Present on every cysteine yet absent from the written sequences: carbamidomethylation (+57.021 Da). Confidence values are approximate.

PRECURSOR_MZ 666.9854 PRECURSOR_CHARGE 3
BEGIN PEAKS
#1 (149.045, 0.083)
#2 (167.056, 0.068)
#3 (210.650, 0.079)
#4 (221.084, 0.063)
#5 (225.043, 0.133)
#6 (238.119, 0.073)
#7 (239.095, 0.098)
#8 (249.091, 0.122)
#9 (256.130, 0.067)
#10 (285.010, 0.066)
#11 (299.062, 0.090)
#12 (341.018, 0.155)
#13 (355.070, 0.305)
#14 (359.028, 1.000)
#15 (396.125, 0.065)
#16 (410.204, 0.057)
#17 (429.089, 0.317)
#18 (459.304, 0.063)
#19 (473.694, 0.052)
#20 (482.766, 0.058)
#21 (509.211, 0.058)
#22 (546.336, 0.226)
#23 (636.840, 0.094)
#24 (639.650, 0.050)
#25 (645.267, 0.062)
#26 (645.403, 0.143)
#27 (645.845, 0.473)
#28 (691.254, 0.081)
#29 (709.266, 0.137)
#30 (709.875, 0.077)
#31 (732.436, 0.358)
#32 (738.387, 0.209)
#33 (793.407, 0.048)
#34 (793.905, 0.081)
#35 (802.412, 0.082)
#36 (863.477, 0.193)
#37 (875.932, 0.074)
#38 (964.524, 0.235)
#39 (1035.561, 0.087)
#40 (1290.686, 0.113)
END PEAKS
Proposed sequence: M(ox)TM(ox)QGGAPGTATMSVSGVRK
How sure: firm, 99%
Theoretical neutral mass: 1997.9333 Da
Mass error: +0.6 ppm
Backbone bonds with an ion: 12 of 19
Protein: Membrane protein (H16_A0993, Q0KCY5)
Location: 53-72
Residues whose order the peaks leave open: M1-T2, G6-A7, P8-T10, G17-K20
Assigned peaks: y13++ at 645.85, y7 at 732.44, y9 at 964.52, y5 at 546.34, y16++ at 738.39, y8 at 863.48, y6 at 645.40, b7 at 709.27, b2 at 249.09, y13 at 1290.69, y13-H2O++ at 636.84, y10 at 1035.56, y17++ at 802.41, y17-NH3++ at 793.91, b7-H2O at 691.25, y15++ at 709.88, y18++ at 875.93, int. PGT-H2O at 238.12, int. PGT at 256.13, b3 at 396.13, y4 at 459.30, b7-CH4SO at 645.27, y9++ at 482.77, y17-H2O++ at 793.41

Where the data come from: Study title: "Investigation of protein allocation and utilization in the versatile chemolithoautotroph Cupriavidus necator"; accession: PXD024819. Source species: Cupriavidus necator H16. Conditions of this sample: strain: H16 (DSM 428); genome: GCA_000009285.2; material: whole cells; setting: chemostat steady state; medium: minimal medium, ammonium limitation (fructose carbon source); dilution rate: 0.20 per hour. Digested with trypsin. Fragmentation by HCD; spectra measured on Q Exactive HF.